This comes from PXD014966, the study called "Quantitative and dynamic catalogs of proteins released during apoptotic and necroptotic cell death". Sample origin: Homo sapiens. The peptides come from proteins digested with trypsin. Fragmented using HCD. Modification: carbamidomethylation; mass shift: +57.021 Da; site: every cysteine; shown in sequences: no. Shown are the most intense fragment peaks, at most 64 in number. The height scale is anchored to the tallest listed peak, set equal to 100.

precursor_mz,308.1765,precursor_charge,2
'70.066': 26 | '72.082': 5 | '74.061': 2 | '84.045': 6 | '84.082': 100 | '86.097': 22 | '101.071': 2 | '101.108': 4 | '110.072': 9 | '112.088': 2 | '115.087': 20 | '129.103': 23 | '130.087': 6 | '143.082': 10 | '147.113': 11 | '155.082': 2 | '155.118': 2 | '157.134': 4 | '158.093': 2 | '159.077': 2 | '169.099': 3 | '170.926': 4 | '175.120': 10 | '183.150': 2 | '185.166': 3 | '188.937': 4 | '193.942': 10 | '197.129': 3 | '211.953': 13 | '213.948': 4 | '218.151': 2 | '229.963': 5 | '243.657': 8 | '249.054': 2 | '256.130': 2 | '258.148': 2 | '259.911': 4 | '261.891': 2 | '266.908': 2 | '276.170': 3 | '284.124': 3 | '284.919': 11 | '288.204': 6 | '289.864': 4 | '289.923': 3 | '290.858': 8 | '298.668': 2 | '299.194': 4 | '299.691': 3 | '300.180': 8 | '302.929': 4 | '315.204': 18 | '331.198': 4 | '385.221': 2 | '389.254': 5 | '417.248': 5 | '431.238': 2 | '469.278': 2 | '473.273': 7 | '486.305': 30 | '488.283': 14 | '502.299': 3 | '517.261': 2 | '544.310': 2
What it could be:
1) AASAPAK (prob. 95%)
Mods: none; Chemical formula: C26H46N8O9; Mass error: -0.5 ppm; Intensity explained: 46%; Backbone bonds with an ion: 5 of 6; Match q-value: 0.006; From protein: Treacle protein (TCOF1, Q13428); Taxon: Homo sapiens; Measured neutral mass: 614.338 Da
Interpreted peaks: y1 = 147.113, y2 = 218.151, y3 = 315.204, y5 = 473.273, y6 = 544.310, b2 = 143.082, y1-H2O = 129.103, y1-NH3 = 130.087, a2 = 115.087, internal SAP = 256.130, immonium P = 70.066, immonium K-NH3 = 84.082, immonium K = 101.108